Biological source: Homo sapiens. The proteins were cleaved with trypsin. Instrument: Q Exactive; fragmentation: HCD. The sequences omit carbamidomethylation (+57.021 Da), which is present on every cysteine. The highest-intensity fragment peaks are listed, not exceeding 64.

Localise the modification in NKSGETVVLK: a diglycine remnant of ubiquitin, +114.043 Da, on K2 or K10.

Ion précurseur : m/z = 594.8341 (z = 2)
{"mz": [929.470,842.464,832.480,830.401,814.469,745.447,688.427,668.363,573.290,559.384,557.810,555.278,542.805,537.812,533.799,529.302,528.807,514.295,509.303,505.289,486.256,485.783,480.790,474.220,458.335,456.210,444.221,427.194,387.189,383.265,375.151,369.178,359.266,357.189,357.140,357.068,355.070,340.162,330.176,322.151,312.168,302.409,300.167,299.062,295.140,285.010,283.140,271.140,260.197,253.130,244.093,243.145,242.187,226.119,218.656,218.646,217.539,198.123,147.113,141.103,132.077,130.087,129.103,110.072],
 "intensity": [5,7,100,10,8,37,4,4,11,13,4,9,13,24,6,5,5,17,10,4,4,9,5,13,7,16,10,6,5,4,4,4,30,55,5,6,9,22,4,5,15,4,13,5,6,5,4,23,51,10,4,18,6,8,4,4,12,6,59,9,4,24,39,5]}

The signal assigned to y1 at 147.113, b2 at 357.189 and y8 at 832.480 is compatible with K2 and not with K10. The location is K2: NK(gg)SGETVVLK.

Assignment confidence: 99%
Peak labels: 129.103 (y1-H2O); 130.087 (y1-NH3); 147.113 (y1); 242.187 (y2-H2O); 260.197 (y2); 312.168 (internal K(gg)S-H2O); 330.176 (internal K(gg)S); 340.162 (b2-NH3); 357.189 (b2); 359.266 (y3); 375.151 (internal SGET); 387.189 (internal GETV); 427.194 (b3-NH3); 444.221 (b3); 458.335 (y4); 528.807 (y9-H2O^2); 529.302 (y9-NH3^2); 537.812 (y9^2); 559.384 (y5); 688.427 (y6); 745.447 (y7); 814.469 (y8-H2O); 830.401 (b7); 832.480 (y8); 929.470 (b8)